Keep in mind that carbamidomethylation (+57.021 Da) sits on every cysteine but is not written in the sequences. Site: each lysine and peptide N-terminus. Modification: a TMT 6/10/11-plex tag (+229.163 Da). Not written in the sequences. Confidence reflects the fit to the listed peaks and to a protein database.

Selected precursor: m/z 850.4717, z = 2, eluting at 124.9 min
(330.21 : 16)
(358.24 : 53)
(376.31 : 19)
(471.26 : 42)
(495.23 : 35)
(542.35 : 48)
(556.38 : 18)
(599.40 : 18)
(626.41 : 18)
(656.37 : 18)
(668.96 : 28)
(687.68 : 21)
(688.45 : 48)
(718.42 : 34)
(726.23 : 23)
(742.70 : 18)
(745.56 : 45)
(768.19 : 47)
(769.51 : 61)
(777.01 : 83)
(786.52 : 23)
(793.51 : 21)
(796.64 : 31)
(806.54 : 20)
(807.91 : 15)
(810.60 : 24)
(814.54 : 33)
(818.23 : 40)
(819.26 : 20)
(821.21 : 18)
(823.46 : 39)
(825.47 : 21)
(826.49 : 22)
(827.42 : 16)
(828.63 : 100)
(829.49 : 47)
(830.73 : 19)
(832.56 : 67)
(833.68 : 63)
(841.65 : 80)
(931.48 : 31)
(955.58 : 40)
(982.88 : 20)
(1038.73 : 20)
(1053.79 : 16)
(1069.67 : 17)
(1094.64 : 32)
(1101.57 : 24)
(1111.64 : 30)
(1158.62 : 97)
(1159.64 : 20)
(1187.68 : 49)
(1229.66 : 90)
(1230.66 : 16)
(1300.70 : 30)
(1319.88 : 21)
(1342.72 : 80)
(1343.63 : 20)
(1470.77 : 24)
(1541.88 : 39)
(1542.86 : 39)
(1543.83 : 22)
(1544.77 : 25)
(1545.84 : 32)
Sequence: QLAGGIGERPQPTF - 0.99
Mods: only the fixed ones | Elemental formula: C73[13C]4H123N20[15N]O22 | Calculated monoisotopic mass: 1698.9256 Da | From protein: Phosphoacetylglucosamine mutase (Pgm3, Q9CYR6) | Protein positions: 529-542 | Protein's organism: Mus musculus | Precursor neutral mass: 1698.929 Da | Residues the ladder does not order: P10-Q11, P12-T13
What each peak is:
m/z 1158.62: y11
m/z 1229.66: y12
m/z 1342.72: y13
m/z 841.65: precursor-H2O^2
m/z 769.51: b6
m/z 358.24: b1
m/z 542.35: b3
m/z 768.19: b13^2
m/z 745.56: y6
m/z 471.26: b2
m/z 955.58: b8
m/z 1094.64: b9-NH3
m/z 931.48: y8
m/z 1111.64: b9
m/z 668.96: b11^2
m/z 1101.57: y10
m/z 826.49: b7
m/z 1343.63: y13 iso1
m/z 1159.64: y11 iso1
m/z 599.40: b4
m/z 556.38: b9^2
m/z 656.37: b5
m/z 1230.66: y12 iso1
m/z 330.21: a1

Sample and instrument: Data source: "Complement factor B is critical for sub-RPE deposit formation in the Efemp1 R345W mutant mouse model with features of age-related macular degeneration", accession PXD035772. Taxon: Mus musculus. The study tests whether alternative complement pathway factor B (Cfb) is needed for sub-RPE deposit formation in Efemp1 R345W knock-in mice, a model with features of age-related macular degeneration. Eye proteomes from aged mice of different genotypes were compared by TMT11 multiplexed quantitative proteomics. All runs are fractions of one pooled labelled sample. The peptides come from proteins digested with trypsin. Instrument: Orbitrap Fusion Lumos; fragmentation: CID. Fragments were measured at unit resolution, so match them within 0.5 m/z.